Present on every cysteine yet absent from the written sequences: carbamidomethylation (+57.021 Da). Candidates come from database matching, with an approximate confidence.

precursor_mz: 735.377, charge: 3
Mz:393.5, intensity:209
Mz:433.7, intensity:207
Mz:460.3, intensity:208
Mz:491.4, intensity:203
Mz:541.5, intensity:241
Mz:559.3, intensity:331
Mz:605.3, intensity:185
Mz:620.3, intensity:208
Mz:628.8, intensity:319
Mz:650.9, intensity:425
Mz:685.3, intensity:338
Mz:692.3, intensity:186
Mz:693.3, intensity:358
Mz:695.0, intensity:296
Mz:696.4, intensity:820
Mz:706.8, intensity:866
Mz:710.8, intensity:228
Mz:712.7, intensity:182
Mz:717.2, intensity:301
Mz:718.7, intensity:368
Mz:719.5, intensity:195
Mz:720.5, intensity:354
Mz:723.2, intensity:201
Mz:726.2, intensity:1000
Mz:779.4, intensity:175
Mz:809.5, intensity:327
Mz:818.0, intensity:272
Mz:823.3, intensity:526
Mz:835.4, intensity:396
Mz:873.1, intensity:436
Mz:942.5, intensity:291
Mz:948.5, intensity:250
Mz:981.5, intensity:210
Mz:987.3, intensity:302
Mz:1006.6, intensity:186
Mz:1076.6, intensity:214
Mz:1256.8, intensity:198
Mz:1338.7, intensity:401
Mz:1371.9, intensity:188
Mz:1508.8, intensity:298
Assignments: [(696.4, "y6"), (823.3, "b15^2+"), (873.1, "b16^2+"), (1338.7, "b12"), (835.4, "b7"), (685.3, "y13^2+"), (559.3, "y5"), (809.5, "y7"), (628.8, "y12^2+"), (987.3, "b18^2+"), (1508.8, "b14"), (948.5, "b8"), (1076.6, "b10"), (981.5, "y9"), (460.3, "y4"), (433.7, "y8^2+"), (491.4, "y9^2+"), (1256.8, "y12"), (1006.6, "b19-H2O^2+")]
Putative IDs:
* RTDEVYALGAFDGLHVVEGR (confidence 99%)
PTMs: none
Molecular formula: C97H150N28O31
Bonds covered: 10 of 19
Precursor neutral mass: 2203.109 Da

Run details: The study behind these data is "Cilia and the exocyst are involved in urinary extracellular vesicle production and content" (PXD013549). The sample analysed here came from Canis lupus familiaris. The sample: strain: MDCK; material: extracellular vesicles from conditioned medium; medium: MEM with 5% exosome-depleted FBS; extract: ultracentrifugation pellet, tryptic digest. Protein cleavage by trypsin. Recorded on LTQ Orbitrap Elite. Fragment m/z values are accurate only to about 0.5.